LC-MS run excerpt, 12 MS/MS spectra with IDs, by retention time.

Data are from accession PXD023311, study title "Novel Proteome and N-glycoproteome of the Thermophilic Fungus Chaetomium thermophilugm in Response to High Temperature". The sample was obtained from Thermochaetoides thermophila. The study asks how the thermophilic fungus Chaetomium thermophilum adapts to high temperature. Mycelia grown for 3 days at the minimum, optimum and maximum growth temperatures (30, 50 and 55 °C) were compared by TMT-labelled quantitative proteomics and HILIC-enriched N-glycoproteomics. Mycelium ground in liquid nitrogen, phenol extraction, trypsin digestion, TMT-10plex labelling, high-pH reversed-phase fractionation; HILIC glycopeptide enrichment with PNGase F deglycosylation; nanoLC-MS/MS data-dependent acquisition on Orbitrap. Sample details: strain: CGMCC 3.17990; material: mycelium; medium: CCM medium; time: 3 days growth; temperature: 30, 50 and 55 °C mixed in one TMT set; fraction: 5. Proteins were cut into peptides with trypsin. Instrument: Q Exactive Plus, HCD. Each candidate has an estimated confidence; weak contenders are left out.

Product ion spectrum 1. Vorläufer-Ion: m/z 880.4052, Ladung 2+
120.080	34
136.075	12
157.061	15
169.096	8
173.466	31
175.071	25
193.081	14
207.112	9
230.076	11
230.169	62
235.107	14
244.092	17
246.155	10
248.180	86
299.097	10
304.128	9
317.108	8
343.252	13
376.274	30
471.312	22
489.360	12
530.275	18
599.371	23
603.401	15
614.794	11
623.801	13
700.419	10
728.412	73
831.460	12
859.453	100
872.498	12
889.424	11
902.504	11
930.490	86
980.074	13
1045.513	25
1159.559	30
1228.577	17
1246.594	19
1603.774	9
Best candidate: (tmt)-IQQEMAN(deam)NSFSSSS 0.95
Modified residues: a TMT 6/10/11-plex tag on the N-terminus and deamidation on N7; Chemical formula: C69[13C]4H115N18[15N]O29S; Mass error: +1.4 ppm; Cleavages seen: 10 of 13; Precursor neutral mass: 1758.796 Da
Labelled peaks: 120.08 [imm(F)], 175.07 [y2-H2O], 193.08 [y2], 207.11 [internal SF-CO], 230.08 [internal N(deam)N], 230.17 [intact tag], 235.11 [internal SF], 299.10 [internal N(deam)NS-H2O], 317.11 [internal N(deam)NS], 343.25 [b1], 471.31 [b2], 599.37 [b3], 700.42 [a4], 728.41 [b4], 831.46 [a5], 859.45 [b5], 930.49 [b6], 1045.51 [b7], 1159.56 [b8], 1228.58 [b9-H2O], 1246.59 [b9]

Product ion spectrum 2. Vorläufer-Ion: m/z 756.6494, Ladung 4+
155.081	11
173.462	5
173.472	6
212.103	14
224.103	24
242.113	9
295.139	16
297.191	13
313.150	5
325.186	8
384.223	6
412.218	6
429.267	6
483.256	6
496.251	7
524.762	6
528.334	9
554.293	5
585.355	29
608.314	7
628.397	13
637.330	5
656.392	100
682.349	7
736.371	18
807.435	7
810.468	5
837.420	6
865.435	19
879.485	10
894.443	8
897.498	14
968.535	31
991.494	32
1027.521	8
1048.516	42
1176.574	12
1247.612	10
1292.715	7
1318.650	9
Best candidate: (tmt)-AGAVGAPGSAPGGLPGSGLAAQGPGTGATFGQR via the M+2 peak 0.99
Modified residues: a TMT 6/10/11-plex tag on the N-terminus; Chemical formula: C127[13C]4H210N39[15N]O42; Cleavages seen: 17 of 32; Precursor neutral mass: 3022.568 Da (M+2 peak)
Labelled peaks: 155.08 [internal PG], 212.10 [internal PGG], 224.10 [internal PGS-H2O], 242.11 [internal PGS], 313.15 [internal APGS], 325.19 [internal VGAP], 384.22 [internal LAAQ], 412.22 [internal PGSGL], 429.27 [b3], 483.26 [internal PGSGLA], 496.25 [y10^2], 524.76 [y11^2], 528.33 [b4], 585.36 [b5], 608.31 [y5], 628.40 [a6], 656.39 [b6], 736.37 [y7], 810.47 [b8], 837.42 [y8], 865.44 [y19^2], 879.49 [b9-H2O], 894.44 [y9], 897.50 [b9], 968.54 [b10], 991.49 [y10], 1027.52 [y23^2], 1048.52 [y11], 1176.57 [y12], 1247.61 [y13], 1292.72 [b14], 1318.65 [y14]

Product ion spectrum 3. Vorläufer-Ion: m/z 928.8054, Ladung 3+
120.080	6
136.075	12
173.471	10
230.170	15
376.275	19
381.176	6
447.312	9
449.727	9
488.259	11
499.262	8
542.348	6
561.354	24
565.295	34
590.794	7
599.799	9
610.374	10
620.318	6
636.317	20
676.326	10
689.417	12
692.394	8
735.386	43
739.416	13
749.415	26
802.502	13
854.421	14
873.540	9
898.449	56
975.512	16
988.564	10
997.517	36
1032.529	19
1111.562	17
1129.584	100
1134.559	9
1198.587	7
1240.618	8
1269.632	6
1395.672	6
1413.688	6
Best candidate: (tmt)-GSFDVYVNSAGSLQPGPEGMGQK(tmt) via the M+1 peak 0.98
Modified residues: a TMT 6/10/11-plex tag on the N-terminus and a TMT 6/10/11-plex tag on K23; Chemical formula: C116[13C]8H193N29[15N]2O39S; Cleavages seen: 15 of 22; Precursor neutral mass: 2783.394 Da (M+1 peak)
Labelled peaks: 120.08 [imm(F)], 136.08 [imm(Y)], 230.17 [intact tag], 376.28 [y1], 381.18 [internal PGPE], 488.26 [y7^2], 561.35 [y3], 565.30 [y9^2], 620.32 [y10-H2O^2], 636.32 [b4], 692.39 [y4], 735.39 [b5], 749.42 [y5], 898.45 [b6], 975.51 [y7], 997.52 [b7], 1032.53 [y8], 1111.56 [b8], 1129.58 [y9], 1198.59 [b9], 1240.62 [y10-NH3], 1269.63 [b10], 1395.67 [b12-H2O], 1413.69 [b12]

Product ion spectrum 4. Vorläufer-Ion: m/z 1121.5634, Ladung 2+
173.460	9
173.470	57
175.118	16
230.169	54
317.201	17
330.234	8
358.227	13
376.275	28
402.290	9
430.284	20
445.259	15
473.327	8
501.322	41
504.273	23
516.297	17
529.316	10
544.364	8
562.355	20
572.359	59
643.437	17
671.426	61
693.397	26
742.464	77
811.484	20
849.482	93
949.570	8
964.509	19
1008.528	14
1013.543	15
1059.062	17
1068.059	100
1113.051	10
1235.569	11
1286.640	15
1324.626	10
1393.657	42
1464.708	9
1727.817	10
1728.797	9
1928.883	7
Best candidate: (tmt)-SLAAVAC(cam)SDGTN(deam)GVM(ox)WK(tmt) 0.90
Modified residues: a TMT 6/10/11-plex tag on the N-terminus, carbamidomethylation on C7, deamidation on N12, oxidation on M15 and a TMT 6/10/11-plex tag on K17; Chemical formula: C90[13C]8H158N22[15N]2O31S2; Mass error: -2.4 ppm; Cleavages seen: 8 of 16; Precursor neutral mass: 2241.112 Da
Labelled peaks: 230.17 [intact tag], 317.20 [b1], 376.28 [y1], 402.29 [a2], 430.28 [b2], 473.33 [a3], 501.32 [b3], 544.36 [a4], 562.36 [y2], 572.36 [b4], 671.43 [b5], 742.46 [b6], 1113.05 [precursor-NH3^2]

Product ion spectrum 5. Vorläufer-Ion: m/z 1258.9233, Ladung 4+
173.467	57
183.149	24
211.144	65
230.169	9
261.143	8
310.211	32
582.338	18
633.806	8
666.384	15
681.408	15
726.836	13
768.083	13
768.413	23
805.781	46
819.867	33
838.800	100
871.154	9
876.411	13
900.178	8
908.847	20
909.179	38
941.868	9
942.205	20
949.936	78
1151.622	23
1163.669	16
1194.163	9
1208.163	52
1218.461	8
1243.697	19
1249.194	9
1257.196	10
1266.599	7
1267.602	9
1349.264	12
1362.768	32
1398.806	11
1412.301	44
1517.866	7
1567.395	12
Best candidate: (tmt)-NRPAVPVAEPAPEK(tmt)EEELVPLVPLVPPK(tmt)EPEDEDGEGEIE via the M+2 peak 0.90
Modified residues: a TMT 6/10/11-plex tag on the N-terminus, a TMT 6/10/11-plex tag on K14 and a TMT 6/10/11-plex tag on K28; Chemical formula: C216[13C]12H364N49[15N]3O74; Cleavages seen: 11 of 39; Precursor neutral mass: 5031.664 Da (M+2 peak)
Labelled peaks: 183.15 [internal PL-CO], 211.14 [internal PL], 230.17 [intact tag], 261.14 [y2], 310.21 [internal LVP], 582.34 [b9^2], 666.38 [b11^2], 681.41 [internal PPK(tmt)E], 768.08 [b17^3], 768.41 [b17^3+i], 805.78 [b18^3], 838.80 [b19^3], 871.15 [b20^3], 908.85 [b21^3], 909.18 [b21^3+i], 941.87 [b22^3], 942.21 [b22^3+i], 949.94 [y15^2], 1151.62 [b17^2], 1163.67 [b9], 1208.16 [b18^2], 1218.46 [y11], 1243.70 [b10-NH3], 1249.19 [b19-NH3^2], 1362.77 [b21^2], 1412.30 [b22^2]

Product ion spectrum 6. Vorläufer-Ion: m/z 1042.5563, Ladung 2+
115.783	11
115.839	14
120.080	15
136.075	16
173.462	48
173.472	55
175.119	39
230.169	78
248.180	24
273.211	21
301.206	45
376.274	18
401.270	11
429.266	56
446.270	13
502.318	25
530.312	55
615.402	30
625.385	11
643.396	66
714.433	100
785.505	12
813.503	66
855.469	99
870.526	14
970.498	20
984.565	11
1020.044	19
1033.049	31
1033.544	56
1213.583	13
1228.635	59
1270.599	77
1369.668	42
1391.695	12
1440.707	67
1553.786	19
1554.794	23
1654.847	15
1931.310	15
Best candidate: (tmt)-AQTIAVGNEDYFVSALR via the M+1 peak 0.99
Modified residues: a TMT 6/10/11-plex tag on the N-terminus; Chemical formula: C90[13C]4H148N23[15N]O29; Cleavages seen: 13 of 16; Precursor neutral mass: 2083.098 Da (M+1 peak)
Labelled peaks: 120.08 [imm(F)], 136.08 [imm(Y)], 175.12 [y1], 230.17 [intact tag], 273.21 [a1], 301.21 [b1], 401.27 [a2], 429.27 [b2], 446.27 [y4], 502.32 [a3], 530.31 [b3], 615.40 [a4], 625.39 [b4-H2O], 643.40 [b4], 714.43 [b5], 785.51 [a6], 813.50 [b6], 855.47 [y7], 870.53 [b7], 970.50 [y8], 984.57 [b8], 1033.05 [precursor-H2O^2], 1033.54 [precursor-NH3^2], 1213.58 [y10], 1228.64 [b10], 1270.60 [y11], 1369.67 [y12], 1391.70 [b11], 1440.71 [y13], 1553.79 [y14], 1554.79 [y14+i], 1654.85 [y15]

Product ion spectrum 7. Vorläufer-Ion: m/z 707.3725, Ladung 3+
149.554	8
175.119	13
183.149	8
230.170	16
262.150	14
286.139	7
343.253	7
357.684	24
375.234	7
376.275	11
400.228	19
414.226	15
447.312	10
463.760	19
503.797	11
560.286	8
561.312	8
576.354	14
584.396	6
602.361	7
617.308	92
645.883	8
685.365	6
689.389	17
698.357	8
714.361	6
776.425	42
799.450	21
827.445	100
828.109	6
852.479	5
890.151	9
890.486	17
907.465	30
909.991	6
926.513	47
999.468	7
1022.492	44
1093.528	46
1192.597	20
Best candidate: (tmt)-ADGSGPIVVADMSSNILSR via the M+2 peak 0.99
Modified residues: a TMT 6/10/11-plex tag on the N-terminus; Chemical formula: C86[13C]4H153N24[15N]O31S; Cleavages seen: 14 of 18; Precursor neutral mass: 2119.096 Da (M+2 peak)
Labelled peaks: 175.12 [y1], 230.17 [intact tag], 262.15 [y2], 286.14 [internal VAD], 375.23 [y3], 560.29 [b4], 602.36 [y5], 617.31 [b5], 689.39 [y6], 714.36 [b6], 776.43 [y7], 799.45 [a7], 827.45 [b7], 907.47 [y8], 926.51 [b8], 1022.49 [y9], 1093.53 [y10], 1192.60 [y11]

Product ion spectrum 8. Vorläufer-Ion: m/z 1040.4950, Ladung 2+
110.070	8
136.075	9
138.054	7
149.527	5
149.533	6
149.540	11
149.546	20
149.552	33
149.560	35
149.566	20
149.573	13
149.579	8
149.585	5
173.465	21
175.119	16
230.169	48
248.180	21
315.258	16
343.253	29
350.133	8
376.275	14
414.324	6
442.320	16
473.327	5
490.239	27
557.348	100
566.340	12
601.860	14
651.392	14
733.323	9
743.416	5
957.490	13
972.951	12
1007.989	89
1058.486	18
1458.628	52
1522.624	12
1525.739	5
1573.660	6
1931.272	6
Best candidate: (tmt)-IVDPMGDM(ox)LEQDWER via the M+1 peak 0.98
Modified residues: a TMT 6/10/11-plex tag on the N-terminus and oxidation on M8; Chemical formula: C86[13C]4H140N21[15N]O30S2; Cleavages seen: 7 of 14; Precursor neutral mass: 2078.975 Da (M+1 peak)
Labelled peaks: 175.12 [y1], 230.17 [intact tag], 315.26 [a1], 343.25 [b1], 414.32 [a2], 442.32 [b2], 490.24 [y3], 557.35 [b3], 733.32 [y5], 957.49 [b7], 1007.99 [precursor-CH4SO^2], 1058.49 [y8-CH4SO], 1458.63 [y12-CH4SO], 1522.62 [y12], 1525.74 [b12-CH4SO], 1573.66 [y13-CH4SO]

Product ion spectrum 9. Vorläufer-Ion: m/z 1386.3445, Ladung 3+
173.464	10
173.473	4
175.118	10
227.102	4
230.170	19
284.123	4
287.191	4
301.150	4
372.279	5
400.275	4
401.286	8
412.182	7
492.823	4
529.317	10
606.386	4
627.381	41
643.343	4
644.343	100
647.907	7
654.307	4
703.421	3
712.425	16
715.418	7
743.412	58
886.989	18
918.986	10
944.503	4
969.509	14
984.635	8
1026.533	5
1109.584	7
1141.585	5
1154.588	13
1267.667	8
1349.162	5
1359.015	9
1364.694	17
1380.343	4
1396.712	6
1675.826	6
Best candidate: (tmt)-GLEDVPEGQIESNYDETVDSFDEM(ox)NLK(tmt)PELLR via the M+1 peak 0.85; (tmt)-GLEDVPEGQIESN(deam)YDETVDSFDEM(ox)NLK(tmt)PELLR 0.10
Either deamidation, or the instrument picked a heavier isotope.
Modified residues: a TMT 6/10/11-plex tag on the N-terminus, oxidation on M24 and a TMT 6/10/11-plex tag on K27; Chemical formula: C174[13C]8H285N41[15N]2O65S; Cleavages seen: 16 of 31; Precursor neutral mass: 4156.012 Da (M+1 peak)
Labelled peaks (top candidate): 175.12 [y1], 227.10 [internal PE], 230.17 [intact tag], 284.12 [internal PEG], 287.19 [b1], 372.28 [a2], 400.28 [b2], 401.29 [y3], 412.18 [internal PEGQ], 492.82 [y6^2], 529.32 [b3], 606.39 [y8^2], 627.38 [y5], 644.34 [b4], 654.31 [internal PEGQIE], 715.42 [a5], 743.41 [b5], 886.99 [y13-CH4SO^2], 918.99 [y13^2], 969.51 [b7], 984.64 [y6], 1026.53 [b8], 1154.59 [b9], 1267.67 [b10], 1380.34 [precursor-NH3^3], 1396.71 [b11]

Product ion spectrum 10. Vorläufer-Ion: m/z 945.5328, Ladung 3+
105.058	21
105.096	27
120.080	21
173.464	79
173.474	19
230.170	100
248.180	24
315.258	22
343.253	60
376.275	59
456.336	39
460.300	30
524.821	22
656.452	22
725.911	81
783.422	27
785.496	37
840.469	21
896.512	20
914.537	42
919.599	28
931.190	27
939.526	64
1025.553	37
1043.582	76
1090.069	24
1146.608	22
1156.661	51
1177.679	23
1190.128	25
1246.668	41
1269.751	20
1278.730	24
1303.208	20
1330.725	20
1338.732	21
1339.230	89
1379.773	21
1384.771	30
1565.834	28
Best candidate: (tmt)-ILSLEEELIDATTEEGK(tmt)EK(tmt) 0.99
Modified residues: a TMT 6/10/11-plex tag on the N-terminus, a TMT 6/10/11-plex tag on K17 and a TMT 6/10/11-plex tag on K19; Chemical formula: C116[13C]12H215N24[15N]3O43; Mass error: -0.5 ppm; Cleavages seen: 16 of 18; Precursor neutral mass: 2833.577 Da
Labelled peaks: 230.17 [intact tag], 315.26 [a1], 343.25 [b1], 376.28 [y1], 456.34 [b2], 460.30 [y4^2], 524.82 [y5^2], 656.45 [b4], 725.91 [y9^2], 783.42 [y10^2], 785.50 [b5], 896.51 [y12^2], 914.54 [b6], 919.60 [y4], 939.53 [precursor-H2O^3], 1025.55 [y14^2], 1043.58 [b7], 1090.07 [y15^2], 1146.61 [y16^2], 1156.66 [b8], 1177.68 [y6], 1190.13 [y17^2], 1246.67 [y18^2], 1269.75 [b9], 1278.73 [y7], 1379.77 [y8], 1384.77 [b10], 1565.83 [y10]

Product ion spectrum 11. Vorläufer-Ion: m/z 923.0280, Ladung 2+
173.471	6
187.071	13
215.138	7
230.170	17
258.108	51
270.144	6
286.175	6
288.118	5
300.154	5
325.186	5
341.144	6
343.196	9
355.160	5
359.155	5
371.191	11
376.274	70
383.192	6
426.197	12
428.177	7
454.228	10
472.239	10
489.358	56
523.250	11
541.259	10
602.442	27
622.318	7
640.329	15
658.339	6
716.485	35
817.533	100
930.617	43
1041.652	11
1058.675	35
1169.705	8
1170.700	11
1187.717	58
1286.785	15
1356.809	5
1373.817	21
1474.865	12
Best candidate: ADALTSVEQITNLLK(tmt) 0.99
Modified residues: a TMT 6/10/11-plex tag on K15; Chemical formula: C78[13C]4H142N19[15N]O27; Mass error: -2.3 ppm; Cleavages seen: 13 of 14; Precursor neutral mass: 1844.041 Da
Labelled peaks: 187.07 [b2], 215.14 [internal LT], 230.17 [intact tag], 258.11 [b3], 286.18 [internal ALT], 300.15 [internal DAL], 343.20 [a4], 371.19 [b4], 376.27 [y1], 454.23 [b5-H2O], 472.24 [b5], 489.36 [y2], 541.26 [b6-H2O], 602.44 [y3], 640.33 [b7-H2O], 658.34 [b7], 716.49 [y4], 817.53 [y5], 930.62 [y6], 1041.65 [y7-NH3], 1058.68 [y7], 1169.71 [y8-H2O], 1170.70 [y8-NH3], 1187.72 [y8], 1286.79 [y9], 1373.82 [y10], 1474.87 [y11]

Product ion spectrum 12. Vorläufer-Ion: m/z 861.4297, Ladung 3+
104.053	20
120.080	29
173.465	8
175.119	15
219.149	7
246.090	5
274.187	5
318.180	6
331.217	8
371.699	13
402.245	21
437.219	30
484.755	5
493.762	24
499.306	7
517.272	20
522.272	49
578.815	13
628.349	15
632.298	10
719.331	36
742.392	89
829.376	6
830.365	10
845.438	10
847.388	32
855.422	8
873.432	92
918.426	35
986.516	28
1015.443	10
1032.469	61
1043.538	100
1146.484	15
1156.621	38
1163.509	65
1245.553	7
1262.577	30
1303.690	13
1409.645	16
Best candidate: (tmt)-TPAENMIGLFVM(ox)NAQSDDQVR via the M+1 peak 0.90
Modified residues: a TMT 6/10/11-plex tag on the N-terminus and oxidation on M12; Chemical formula: C106[13C]4H178N29[15N]O37S2; Cleavages seen: 18 of 20; Precursor neutral mass: 2581.267 Da (M+1 peak)
Labelled peaks: 104.05 [imm(M)], 120.08 [imm(F)], 175.12 [y1], 246.09 [internal NM], 274.19 [y2], 318.18 [internal GLF], 331.22 [b1], 402.25 [y3], 499.31 [b3], 517.27 [y4], 628.35 [b4], 632.30 [y5], 719.33 [y6], 742.39 [b5], 829.38 [y7-H2O], 830.37 [y7-NH3], 845.44 [a6], 847.39 [y7], 855.42 [precursor-NH3^3], 873.43 [b6], 918.43 [y8], 986.52 [b7], 1015.44 [y9-NH3], 1032.47 [y9], 1043.54 [b8], 1156.62 [b9], 1303.69 [b10]